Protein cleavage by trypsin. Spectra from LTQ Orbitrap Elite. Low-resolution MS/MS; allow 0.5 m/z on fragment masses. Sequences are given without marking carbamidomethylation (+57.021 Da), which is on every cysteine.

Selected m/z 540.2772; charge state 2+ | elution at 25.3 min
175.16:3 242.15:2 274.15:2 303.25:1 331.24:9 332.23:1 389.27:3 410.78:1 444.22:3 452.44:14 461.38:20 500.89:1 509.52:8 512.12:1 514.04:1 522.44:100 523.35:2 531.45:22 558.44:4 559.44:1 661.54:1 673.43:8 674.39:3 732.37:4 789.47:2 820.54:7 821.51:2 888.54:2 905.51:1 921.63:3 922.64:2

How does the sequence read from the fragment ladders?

The precursor is at m/z 540.2772, its charge is 2+, and its neutral mass is 1078.540 Da.

With water plus a proton (19.018) as the starting point, the y ladder from the C-terminus reads:
y1 175.16: +156.14 = R
y? 331.24: +156.08 = a gap consistent with R, or G + V
y? 444.22: +112.98 = L/I
y? 558.44: +114.22 = N
y? 673.43: +114.99 = D
y? 820.54: +147.11 = F
y? 921.63: +101.09 = T
Delta (MH+ - last y): 157.92 = a gap consistent with A + S, or G + T

Reading from the N-terminal end, the b series starts at a proton (1.007):
b? 522.44: +521.43 = residues not identified by this step
b? 905.51: +383.07 = residues not identified by this step
Beyond the last b ion, up to the whole peptide (MH+, less water): 156.03 = R

The steps fix [157.92]TFDNL[156.08]R, where a mass stands for residues that they leave open. I and L are not distinguished.

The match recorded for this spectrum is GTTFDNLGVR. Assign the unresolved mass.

157.92 = GT (calculated 158.069)
156.08 = GV (calculated 156.090)
Its calculated mass is 1078.541 Da, and the precursor gives 1078.540.

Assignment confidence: confident, 99%
Matched peaks: 175.16 y1, 331.24 y3, 444.22 y4, 558.44 y5, 673.43 y6, 820.54 y7, 921.63 y8, 461.38 y8^2, 522.44 b5, 905.51 b9, 452.44 y8-H2O^2, 242.15 b3-H2O, 389.27 b4-H2O, 732.37 b7-NH3, 888.54 b9-NH3, 531.45 parent-H2O^2, 523.35 b5 M+1, 559.44 y5 M+1, 674.39 y6 M+1, 821.51 y7 M+1, 922.64 y8 M+1